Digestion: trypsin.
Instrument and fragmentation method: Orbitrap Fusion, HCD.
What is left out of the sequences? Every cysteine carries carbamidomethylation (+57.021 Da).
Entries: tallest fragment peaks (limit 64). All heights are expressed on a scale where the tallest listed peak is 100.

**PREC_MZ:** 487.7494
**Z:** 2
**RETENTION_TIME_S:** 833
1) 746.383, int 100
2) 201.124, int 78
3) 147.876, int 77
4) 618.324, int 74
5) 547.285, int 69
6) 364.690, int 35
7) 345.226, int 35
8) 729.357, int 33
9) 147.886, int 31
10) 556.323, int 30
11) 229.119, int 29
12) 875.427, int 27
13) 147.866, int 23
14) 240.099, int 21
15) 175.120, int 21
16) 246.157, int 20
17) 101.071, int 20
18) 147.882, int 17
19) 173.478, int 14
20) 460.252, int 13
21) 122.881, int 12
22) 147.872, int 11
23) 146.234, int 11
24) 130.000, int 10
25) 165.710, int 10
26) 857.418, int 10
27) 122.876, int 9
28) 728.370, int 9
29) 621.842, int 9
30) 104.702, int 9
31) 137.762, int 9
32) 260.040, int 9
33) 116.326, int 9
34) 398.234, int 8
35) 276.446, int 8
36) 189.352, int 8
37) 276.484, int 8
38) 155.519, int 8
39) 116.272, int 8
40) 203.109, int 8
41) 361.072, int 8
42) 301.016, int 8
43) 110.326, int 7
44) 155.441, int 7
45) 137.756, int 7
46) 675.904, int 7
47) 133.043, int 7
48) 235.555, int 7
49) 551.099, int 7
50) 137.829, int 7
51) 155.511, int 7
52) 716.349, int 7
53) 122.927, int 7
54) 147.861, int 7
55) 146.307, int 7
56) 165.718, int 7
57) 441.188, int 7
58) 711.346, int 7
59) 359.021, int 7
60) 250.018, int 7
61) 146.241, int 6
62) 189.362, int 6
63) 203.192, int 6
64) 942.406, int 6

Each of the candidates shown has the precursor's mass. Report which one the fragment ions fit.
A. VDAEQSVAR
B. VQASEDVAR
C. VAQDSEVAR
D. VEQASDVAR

Candidate D.

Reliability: 99%
Annotation: 101.071 [immonium Q]; 175.120 [y1]; 201.124 [a2]; 229.119 [b2]; 246.157 [y2]; 345.226 [y3]; 364.690 [y7-H2O²⁺]; 460.252 [y4]; 547.285 [y5]; 618.324 [y6]; 728.370 [y7-H2O]; 729.357 [y7-NH3]; 746.383 [y7]; 857.418 [y8-H2O]; 875.427 [y8]